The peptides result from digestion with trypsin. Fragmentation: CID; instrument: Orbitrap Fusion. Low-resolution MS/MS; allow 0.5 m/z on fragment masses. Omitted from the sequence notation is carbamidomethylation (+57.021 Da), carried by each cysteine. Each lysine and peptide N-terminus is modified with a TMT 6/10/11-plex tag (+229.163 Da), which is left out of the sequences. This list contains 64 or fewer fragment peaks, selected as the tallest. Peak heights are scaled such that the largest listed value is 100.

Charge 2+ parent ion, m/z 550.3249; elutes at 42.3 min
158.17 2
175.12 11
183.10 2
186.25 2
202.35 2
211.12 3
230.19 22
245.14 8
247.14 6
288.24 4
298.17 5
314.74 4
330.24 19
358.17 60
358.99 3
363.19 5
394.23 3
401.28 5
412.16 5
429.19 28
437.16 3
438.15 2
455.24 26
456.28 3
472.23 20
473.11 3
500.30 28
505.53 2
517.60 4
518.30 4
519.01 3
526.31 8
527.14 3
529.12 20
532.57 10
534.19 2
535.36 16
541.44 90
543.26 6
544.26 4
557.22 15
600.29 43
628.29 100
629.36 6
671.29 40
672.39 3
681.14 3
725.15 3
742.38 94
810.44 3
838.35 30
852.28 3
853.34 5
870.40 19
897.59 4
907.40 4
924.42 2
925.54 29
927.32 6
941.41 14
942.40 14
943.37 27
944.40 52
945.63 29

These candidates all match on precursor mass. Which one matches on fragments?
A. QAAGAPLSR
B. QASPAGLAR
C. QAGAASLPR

A, which is QAAGAPLSR. The b and y ions that match come to 14 for A, 7 for B and 10 for C.

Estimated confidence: very strong
Assigned peaks:
175.12	y1
245.14	y2-NH3
330.24	a1
358.17	b1
358.99	b1 isotope
401.28	a2
412.16	b2-NH3
429.19	b2
455.24	y4-NH3
456.28	y4-NH3 isotope
472.23	y4 or a3
500.30	b3
526.31	y5-NH3
527.14	y5-NH3 isotope
541.44	precursor-H2O++
543.26	y5
557.22	b4
600.29	y6
628.29	b5
629.36	b5 isotope
671.29	y7
672.39	y7 isotope
742.38	y8
810.44	a7
838.35	b7
907.40	b8-H2O
925.54	b8